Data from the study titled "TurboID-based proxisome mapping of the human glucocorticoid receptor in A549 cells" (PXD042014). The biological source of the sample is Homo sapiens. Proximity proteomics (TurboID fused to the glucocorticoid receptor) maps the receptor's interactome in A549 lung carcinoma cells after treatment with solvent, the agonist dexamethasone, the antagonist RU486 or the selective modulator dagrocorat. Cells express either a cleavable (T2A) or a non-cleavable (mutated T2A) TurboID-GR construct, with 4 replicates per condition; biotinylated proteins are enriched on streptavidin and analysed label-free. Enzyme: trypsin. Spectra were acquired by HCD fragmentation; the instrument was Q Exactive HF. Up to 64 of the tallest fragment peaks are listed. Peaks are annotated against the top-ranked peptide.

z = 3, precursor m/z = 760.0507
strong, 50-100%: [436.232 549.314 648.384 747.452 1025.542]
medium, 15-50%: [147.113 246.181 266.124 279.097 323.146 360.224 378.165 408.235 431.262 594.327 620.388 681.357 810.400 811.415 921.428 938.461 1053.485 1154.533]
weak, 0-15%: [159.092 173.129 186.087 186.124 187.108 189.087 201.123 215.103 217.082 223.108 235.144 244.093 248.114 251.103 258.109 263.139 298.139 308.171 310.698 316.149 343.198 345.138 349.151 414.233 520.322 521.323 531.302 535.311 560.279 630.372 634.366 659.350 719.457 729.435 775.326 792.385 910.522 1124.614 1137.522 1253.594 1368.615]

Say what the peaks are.
* 147.113 = y1 +K
* 246.181 = y2 +V
* 360.224 = y3 +N
* 431.262 = y4 +A
* 594.327 = y5 +Y
* 681.357 = y6 +S
* 810.400 = y7 +E
* 938.461 = y8 +Q
* 1053.485 = y9 +D
* 1154.533 = y10 +T
* 1253.594 = y11 +V
* 266.124 = b3 +GAH
* 323.146 = b4 +G
* 436.232 = b5 +I
* 549.314 = b6 +I
* 648.384 = b7 +V
* 747.452 = b8 +V
* 910.522 = b9 +Y
* 1025.542 = b10 +D
* 1124.614 = b11 +V
* 343.198 = y3-NH3
* 414.233 = y4-NH3
* 792.385 = y7-H2O
* 921.428 = y8-NH3
* 248.114 = b3-H2O
* 531.302 = b6-H2O
* 630.372 = b7-H2O
* 729.435 = b8-H2O
* 408.235 = a5
* 521.323 = a6
* 620.388 = a7
* 719.457 = a8
* 173.129 = int. VT-CO
* 186.087 = int. AN
* 187.108 = int. DV-CO
* 189.087 = int. TD-CO
* 201.123 = int. VT
* 215.103 = int. DV
* 217.082 = int. TD
* 223.108 = int. SY-CO
* 235.144 = int. VY-CO
* 244.093 = int. DQ
* 251.103 = int. SY
* 258.109 = int. QE
* 263.139 = int. VY
* 279.097 = int. YD
* 298.139 = int. DVT-H2O
* 308.171 = int. HGI
* 316.149 = int. DVT
* 345.138 = int. TDQ
* 349.151 = int. YAN
* 378.165 = int. VYD

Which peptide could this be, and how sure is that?
- GAHGIIVVYDVTDQESYANVK	99%

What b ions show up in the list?
b3, b4, b5, b6, b7, b8, b9, b10 and b11.